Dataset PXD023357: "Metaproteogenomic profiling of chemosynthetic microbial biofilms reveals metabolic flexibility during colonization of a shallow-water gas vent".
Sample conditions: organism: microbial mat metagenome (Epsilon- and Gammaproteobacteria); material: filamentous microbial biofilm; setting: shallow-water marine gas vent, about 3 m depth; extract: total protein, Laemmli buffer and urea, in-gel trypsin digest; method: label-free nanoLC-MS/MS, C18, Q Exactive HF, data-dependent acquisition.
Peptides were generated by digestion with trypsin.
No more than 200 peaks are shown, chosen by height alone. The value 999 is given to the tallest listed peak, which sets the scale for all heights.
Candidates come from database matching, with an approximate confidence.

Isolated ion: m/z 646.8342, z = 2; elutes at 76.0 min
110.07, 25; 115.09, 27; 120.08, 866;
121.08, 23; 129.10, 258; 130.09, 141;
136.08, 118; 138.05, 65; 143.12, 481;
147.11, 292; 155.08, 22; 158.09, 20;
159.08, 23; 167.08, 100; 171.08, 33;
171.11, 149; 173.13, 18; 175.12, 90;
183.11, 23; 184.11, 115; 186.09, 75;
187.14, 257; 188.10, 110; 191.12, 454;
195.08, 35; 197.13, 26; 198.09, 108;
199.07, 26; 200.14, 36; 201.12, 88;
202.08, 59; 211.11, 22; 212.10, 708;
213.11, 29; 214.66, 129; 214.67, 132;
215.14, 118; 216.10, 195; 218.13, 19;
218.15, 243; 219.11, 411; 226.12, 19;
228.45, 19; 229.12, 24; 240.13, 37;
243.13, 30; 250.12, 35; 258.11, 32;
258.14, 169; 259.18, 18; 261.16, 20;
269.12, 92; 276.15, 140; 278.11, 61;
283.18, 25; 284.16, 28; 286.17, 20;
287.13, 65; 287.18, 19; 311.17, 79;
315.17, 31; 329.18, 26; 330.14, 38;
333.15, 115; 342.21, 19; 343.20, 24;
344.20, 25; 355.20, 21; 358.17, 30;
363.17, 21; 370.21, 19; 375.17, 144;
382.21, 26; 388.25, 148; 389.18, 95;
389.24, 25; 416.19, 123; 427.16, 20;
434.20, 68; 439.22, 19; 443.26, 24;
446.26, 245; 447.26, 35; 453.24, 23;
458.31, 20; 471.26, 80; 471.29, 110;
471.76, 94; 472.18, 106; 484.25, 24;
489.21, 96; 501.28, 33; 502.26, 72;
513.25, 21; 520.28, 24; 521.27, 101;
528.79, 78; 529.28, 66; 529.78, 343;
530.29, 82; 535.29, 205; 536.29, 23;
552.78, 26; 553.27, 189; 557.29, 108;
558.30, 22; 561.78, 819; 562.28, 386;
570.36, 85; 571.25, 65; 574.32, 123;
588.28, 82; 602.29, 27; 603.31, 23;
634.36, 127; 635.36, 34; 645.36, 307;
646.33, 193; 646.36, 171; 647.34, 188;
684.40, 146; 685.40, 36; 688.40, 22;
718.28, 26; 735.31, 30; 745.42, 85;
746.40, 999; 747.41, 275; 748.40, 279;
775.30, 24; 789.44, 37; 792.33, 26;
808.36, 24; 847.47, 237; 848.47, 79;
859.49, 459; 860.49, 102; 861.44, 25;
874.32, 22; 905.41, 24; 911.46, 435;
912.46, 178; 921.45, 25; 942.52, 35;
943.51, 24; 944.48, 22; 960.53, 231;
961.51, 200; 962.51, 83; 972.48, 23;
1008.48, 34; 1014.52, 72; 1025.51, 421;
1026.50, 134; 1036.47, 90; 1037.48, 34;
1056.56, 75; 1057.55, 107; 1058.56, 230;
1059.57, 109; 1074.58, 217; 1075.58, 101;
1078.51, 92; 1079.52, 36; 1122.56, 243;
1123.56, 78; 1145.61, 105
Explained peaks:
ion	m/z
y1-H2O	129.10
y1-NH3	130.09
imm. Y	136.08
a2	143.12
y1	147.11
b2	171.11
y2-H2O	200.14
y2-NH3	201.12
y2	218.15
internal VPN	311.17
internal PNY	375.17
b4	382.21
y4	388.25
y5-CH4SO	471.29
internal PNYN	489.21
y9++	513.25
y10-CH4SO++	529.78
y10-CH4SO++ isotope	530.29
y5	535.29
y5 isotope	536.29
y10-NH3++	553.27
y10++	561.78
y10++ isotope	562.28
y6-CH4SO	570.36
internal PNYNV	588.28
y6	634.36
y6 isotope	635.36
y7-CH4SO	684.40
internal PNYNVM(ox)	735.31
y7	748.40
y8-CH4SO	847.47
y8-CH4SO isotope	848.47
b8	905.41
y8	911.46
y8 isotope	912.46
y9-CH4SO	961.51
y9-CH4SO isotope	962.51
y9-NH3	1008.48
y9	1025.51
y9 isotope	1026.50
y10-CH4SO	1058.56
y10-CH4SO isotope	1059.57
y10	1122.56
y10 isotope	1123.56
Plausible peptides:
1) AVPNYNVM(ox)GIAK (prob. 99%)
Modified residues: oxidation on M8
Monoisotopic mass: 1291.6595 Da
Mass error: -4.3 ppm
Backbone bonds with an ion: 9 of 11
Residues the ladder does not order: A1-V2, G9-I10